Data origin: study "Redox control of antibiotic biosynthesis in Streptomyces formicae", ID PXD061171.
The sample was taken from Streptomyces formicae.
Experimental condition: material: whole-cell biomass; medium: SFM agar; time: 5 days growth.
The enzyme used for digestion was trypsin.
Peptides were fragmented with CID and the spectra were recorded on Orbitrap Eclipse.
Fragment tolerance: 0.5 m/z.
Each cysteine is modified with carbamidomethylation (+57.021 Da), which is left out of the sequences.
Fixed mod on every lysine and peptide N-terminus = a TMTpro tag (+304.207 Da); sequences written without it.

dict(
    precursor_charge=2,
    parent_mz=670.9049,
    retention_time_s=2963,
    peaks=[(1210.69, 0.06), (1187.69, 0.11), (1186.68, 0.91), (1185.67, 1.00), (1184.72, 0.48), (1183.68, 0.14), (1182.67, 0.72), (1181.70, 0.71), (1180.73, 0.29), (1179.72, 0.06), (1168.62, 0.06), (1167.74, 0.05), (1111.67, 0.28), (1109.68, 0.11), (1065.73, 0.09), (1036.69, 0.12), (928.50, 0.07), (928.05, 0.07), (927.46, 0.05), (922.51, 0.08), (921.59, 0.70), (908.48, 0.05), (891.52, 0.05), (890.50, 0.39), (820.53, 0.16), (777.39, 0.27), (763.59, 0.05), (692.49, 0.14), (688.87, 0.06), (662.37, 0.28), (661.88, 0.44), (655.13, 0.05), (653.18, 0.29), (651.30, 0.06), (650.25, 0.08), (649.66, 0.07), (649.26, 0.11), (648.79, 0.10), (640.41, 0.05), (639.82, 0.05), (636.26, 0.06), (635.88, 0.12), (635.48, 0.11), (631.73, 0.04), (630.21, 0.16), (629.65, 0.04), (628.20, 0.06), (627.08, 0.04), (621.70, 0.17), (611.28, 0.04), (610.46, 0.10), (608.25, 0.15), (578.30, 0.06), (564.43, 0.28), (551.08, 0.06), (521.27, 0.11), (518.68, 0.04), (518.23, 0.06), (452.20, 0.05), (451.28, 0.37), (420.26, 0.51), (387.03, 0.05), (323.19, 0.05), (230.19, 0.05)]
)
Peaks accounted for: b1 at 420.26; y1 at 451.28; y1 isotope at 452.20; b2 at 521.27; y2 at 564.43; b3 at 578.30; b4 at 649.26; precursor-H2O++ at 661.88; y3 at 692.49; y4 at 763.59; b5 at 777.39; y5 at 820.53; b6 at 890.50; b6 isotope at 891.52; y6 at 921.59; y6 isotope at 922.51
Rank 1: DTGAQLK
Probability correct: 0.99
Modified residues: only the fixed ones | Backbone bonds with an ion: 6 of 6 | Protein: Putative drug exporters of the RND superfamily (KY5_3366c, A0A291QAA9) | Measured neutral mass: 1339.795 Da